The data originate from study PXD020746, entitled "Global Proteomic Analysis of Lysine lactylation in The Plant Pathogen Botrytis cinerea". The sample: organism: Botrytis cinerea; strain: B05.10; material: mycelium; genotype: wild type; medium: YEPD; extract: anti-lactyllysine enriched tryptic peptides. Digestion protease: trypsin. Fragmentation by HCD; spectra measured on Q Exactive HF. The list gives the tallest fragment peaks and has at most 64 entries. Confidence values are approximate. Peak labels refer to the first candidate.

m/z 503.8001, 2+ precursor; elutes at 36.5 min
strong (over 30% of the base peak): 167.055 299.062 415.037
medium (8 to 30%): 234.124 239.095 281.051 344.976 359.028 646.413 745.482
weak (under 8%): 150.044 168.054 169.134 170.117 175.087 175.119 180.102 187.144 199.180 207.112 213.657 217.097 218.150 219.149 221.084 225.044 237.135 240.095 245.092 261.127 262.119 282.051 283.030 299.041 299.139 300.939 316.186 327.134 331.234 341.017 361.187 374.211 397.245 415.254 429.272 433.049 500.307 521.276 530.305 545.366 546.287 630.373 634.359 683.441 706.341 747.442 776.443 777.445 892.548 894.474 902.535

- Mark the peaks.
  y2	218.150
y3	331.234
y4	545.366
y5	646.413
y6	745.482
y7	892.548
b2	262.119
b3	361.187
b2-17	245.092
a2	234.124
int(VTK[hydroxyisobutyryl]-18)	397.245
int(VTK[hydroxyisobutyryl])	415.254
int(TK[hydroxyisobutyryl]I)	429.272
int(TK[hydroxyisobutyryl]IA)	500.307

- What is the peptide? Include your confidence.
  NFVTK[hydroxyisobutyryl]IAK (probable)

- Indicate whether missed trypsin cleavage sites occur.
  No, none.

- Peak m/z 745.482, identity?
  The peak at m/z 745.482 is y6: the last 6 residues (VTKIAK), charge 1+.